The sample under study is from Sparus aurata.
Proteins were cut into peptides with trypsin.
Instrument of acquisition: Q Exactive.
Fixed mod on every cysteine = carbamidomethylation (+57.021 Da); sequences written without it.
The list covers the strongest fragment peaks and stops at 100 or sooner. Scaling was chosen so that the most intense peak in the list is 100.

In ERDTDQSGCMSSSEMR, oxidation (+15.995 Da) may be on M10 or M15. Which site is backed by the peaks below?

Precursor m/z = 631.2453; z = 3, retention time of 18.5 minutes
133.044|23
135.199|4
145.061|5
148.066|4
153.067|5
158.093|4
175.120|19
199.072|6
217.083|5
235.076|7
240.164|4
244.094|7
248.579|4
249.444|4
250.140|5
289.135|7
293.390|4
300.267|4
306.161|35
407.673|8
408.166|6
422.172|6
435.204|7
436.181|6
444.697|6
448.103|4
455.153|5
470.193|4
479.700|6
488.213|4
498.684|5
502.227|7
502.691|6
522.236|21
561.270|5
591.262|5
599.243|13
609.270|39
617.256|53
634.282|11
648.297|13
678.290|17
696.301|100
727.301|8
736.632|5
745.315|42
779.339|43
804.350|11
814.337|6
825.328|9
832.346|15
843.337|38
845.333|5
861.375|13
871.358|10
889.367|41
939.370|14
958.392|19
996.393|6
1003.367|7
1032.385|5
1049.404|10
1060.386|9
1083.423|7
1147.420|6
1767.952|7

Site: M10. Peptide: ERDTDQSGCM(+15.99)SSSEMR. Looking at y2 at 306.161, y5 at 609.270 and y6 at 696.301, the match is with M10, not with M15.

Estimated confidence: secure, 99%
Fragment assignments: immonium C(cam) 133.04 | int SG 145.06 | y1-NH3 158.09 | y1 175.12 | int DT-H2O 199.07 | int DT 217.08 | int M(+15.99)S 235.08 | int DQ 244.09 | y2-NH3 289.14 | y2 306.16 | b7-H2O²⁺ 407.67 | b7-NH3²⁺ 408.17 | y7²⁺ 422.17 | y3 435.20 | b8-H2O²⁺ 436.18 | int RDTD 488.21 | b4 502.23 | y4 522.24 | y5-H2O 591.26 | b5-H2O 599.24 | y5 609.27 | b5 617.26 | y6-H2O 678.29 | y6 696.30 | b6-H2O 727.30 | b6 745.32 | y7-CH4SO 779.34 | a7 804.35 | b7-H2O 814.34 | y7-H2O 825.33 | b7 832.35 | y7 843.34 | a8 861.38 | b8-H2O 871.36 | b8 889.37 | y8-CH4SO 939.37 | y9-CH4SO 996.39 | y8 1003.37 | b9 1049.40 | y9 1060.39 | y10-CH4SO 1083.42 | y10 1147.42